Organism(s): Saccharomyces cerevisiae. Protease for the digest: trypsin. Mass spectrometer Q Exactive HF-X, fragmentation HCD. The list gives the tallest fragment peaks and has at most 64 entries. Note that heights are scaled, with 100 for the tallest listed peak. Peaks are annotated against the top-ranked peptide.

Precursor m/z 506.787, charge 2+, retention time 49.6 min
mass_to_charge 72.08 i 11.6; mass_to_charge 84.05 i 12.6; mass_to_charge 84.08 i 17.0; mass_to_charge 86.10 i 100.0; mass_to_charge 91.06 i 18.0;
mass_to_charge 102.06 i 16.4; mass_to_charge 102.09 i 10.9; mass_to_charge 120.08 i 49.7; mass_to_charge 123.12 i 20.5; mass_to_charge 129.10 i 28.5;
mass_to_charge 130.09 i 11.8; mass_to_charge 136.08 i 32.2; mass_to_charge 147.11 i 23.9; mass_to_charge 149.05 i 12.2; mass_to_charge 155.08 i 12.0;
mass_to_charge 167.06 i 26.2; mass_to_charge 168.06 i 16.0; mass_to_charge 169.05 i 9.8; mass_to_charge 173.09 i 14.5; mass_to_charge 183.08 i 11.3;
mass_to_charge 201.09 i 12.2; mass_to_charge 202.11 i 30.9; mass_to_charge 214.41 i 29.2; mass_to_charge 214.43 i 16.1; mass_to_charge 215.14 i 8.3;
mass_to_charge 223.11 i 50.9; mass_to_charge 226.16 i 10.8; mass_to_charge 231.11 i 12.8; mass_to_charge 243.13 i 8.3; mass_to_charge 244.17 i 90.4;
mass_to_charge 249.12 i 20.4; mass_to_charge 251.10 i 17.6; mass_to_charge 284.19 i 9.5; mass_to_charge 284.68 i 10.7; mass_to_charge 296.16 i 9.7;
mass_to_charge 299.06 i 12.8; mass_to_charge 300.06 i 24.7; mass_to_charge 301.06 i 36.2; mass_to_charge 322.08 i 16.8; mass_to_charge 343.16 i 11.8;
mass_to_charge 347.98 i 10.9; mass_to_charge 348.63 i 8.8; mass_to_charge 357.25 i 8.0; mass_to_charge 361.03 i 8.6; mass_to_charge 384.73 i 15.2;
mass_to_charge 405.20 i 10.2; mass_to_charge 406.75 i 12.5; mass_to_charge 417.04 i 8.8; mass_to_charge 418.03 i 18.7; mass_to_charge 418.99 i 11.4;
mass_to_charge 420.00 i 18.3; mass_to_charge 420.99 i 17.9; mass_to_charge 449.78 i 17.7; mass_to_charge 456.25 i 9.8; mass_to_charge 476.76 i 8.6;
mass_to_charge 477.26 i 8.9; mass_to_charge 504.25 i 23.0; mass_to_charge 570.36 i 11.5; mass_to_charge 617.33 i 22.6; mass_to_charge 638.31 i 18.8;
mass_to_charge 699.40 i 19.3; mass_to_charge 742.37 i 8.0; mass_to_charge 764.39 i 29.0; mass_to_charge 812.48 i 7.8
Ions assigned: 72.08 = imm. V, 84.05 = imm. E-H2O, 84.08 = imm. K-NH3, 86.10 = imm. L/I, 102.06 = a1, 129.10 = y1-H2O, 130.09 = y1-NH3, 147.11 = y1, 173.09 = a2, 183.08 = b2-H2O, 201.09 = b2, 226.16 = y2-H2O, 244.17 = y2, 296.16 = b3-H2O, 343.16 = int. ENV, 357.25 = y3, 406.75 = y7++, 456.25 = int. LENV, 570.36 = y5, 638.31 = b6-H2O, 699.40 = y6, 812.48 = y7
Candidate: EALENVIPK (0.99)
Formula: C45H77N11O15 | Backbone bonds with an ion: 6 of 8 | Protein match: Citrate synthase 3, mitochondrial (CIT3, P43635) | Location: 31-39